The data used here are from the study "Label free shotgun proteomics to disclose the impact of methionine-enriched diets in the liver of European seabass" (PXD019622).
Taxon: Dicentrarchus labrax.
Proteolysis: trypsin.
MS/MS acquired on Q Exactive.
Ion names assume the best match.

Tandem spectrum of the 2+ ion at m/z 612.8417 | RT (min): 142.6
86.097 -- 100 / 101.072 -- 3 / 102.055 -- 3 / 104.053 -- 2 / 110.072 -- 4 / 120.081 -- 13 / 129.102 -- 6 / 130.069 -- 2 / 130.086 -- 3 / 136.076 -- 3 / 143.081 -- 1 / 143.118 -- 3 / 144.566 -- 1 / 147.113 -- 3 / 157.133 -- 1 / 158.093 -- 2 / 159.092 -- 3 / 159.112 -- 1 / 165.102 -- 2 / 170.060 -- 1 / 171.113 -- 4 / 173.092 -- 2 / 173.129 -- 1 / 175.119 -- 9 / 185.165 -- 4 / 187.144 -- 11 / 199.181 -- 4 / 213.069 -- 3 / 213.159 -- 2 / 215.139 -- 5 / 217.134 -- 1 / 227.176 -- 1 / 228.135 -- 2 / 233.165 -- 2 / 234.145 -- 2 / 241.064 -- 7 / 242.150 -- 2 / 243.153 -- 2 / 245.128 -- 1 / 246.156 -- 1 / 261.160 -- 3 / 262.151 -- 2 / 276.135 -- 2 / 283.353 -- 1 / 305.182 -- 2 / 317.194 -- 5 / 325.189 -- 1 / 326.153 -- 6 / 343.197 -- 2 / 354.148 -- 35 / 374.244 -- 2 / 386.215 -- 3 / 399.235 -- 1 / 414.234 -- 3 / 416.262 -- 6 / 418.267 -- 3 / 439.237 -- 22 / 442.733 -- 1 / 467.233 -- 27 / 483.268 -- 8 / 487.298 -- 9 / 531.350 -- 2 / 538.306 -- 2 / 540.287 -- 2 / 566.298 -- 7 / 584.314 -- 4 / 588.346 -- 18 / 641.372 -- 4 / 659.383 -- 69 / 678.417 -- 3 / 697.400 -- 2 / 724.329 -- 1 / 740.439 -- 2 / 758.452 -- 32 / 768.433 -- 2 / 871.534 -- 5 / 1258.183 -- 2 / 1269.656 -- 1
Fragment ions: Imm-L/I 86.097 | internal AA 143.081 | internal VA-CO 143.118 | y1-NH3 158.093 | internal VA 171.113 | internal AT 173.092 | y1 175.119 | internal LV-CO 185.165 | internal IL-CO 199.181 | a2 213.069 | internal LV 213.159 | internal IL 227.176 | b2 241.064 | internal AVA 242.150 | y2 246.156 | y3 317.194 | a3 326.153 | internal VATA 343.197 | b3 354.148 | y4-NH3 399.235 | y4 416.262 | a4 439.237 | b4 467.233 | y5 487.298 | a5 538.306 | b5 566.298 | y6 588.346 | y7-H2O 641.372 | y7 659.383 | y8-H2O 740.439 | y8 758.452 | y9 871.534
Assignment: C[Pyro-carbamidomethyl]PILVATAVAAR
Reliability: fair, 75%
Neutral mass: 1223.669 Da